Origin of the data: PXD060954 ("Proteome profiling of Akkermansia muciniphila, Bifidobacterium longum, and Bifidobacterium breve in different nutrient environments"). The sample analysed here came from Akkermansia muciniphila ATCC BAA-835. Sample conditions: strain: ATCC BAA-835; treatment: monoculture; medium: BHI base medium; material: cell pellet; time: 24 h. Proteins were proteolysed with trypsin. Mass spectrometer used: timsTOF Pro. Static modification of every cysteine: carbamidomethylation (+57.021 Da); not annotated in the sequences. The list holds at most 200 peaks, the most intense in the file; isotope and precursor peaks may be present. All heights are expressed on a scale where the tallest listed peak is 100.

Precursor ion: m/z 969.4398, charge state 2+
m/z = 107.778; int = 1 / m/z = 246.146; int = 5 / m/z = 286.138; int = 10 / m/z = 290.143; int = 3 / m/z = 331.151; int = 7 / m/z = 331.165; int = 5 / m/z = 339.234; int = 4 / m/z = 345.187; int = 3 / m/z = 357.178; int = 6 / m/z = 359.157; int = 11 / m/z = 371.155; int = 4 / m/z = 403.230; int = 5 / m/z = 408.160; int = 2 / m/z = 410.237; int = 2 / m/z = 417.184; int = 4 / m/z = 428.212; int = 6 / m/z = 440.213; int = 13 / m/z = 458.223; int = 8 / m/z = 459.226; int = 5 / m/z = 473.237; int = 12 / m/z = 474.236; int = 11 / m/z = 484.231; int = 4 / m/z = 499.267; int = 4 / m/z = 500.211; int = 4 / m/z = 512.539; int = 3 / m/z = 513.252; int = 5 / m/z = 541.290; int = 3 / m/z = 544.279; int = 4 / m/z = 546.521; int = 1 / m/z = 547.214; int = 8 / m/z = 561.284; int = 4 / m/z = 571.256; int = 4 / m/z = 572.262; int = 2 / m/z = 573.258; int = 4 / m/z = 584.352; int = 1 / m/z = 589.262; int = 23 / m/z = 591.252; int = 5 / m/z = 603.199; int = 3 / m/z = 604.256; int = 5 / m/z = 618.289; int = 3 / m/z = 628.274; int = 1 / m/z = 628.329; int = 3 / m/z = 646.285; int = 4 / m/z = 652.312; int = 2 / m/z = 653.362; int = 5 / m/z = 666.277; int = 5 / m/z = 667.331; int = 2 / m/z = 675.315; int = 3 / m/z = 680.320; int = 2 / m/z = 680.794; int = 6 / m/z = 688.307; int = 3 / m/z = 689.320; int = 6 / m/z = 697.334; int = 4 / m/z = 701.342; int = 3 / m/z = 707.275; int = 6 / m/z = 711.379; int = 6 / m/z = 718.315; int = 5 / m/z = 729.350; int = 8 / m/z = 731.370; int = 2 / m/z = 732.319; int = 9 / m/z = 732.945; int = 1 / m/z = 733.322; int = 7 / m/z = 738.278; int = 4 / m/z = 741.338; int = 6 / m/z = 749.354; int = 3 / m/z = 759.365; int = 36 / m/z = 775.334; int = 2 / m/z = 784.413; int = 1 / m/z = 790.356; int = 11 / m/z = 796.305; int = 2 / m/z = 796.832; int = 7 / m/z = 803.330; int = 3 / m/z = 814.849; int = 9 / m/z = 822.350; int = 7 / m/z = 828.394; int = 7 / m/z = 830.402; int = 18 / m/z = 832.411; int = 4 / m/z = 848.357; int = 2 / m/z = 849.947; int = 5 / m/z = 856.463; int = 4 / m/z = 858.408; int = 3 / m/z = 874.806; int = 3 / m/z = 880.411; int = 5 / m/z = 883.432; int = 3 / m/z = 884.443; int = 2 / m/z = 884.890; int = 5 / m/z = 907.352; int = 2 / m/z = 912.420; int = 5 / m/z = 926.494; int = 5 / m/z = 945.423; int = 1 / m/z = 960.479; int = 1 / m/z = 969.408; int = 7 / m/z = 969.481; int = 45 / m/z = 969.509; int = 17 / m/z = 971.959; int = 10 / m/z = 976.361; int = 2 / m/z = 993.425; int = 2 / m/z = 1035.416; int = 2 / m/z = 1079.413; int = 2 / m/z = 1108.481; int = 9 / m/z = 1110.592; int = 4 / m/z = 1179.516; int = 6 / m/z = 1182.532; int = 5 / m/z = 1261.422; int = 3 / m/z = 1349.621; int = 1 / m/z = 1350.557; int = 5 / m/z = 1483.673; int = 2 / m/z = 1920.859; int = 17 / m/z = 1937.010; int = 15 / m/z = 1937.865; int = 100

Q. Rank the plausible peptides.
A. ATGEVMGIADNFGMAYYK (prob. 0.99)

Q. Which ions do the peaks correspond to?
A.
ion	m/z
int GEV	286.138
int GIAD	357.178
b4	359.157
b5-18	440.213
b5	458.223
b5 M+1	459.226
y3	473.237
y4	544.279
b6-18	571.256
b6-18 M+1	572.262
b6	589.262
a7	618.289
b7-18	628.274
b7	646.285
y5	675.315
a8	731.370
y13-17^2	732.319
b8	759.365
y14^2	790.356
b9	830.402
b10	945.423
y9	1108.481
y10	1179.516
y12	1349.621
precursor	1937.865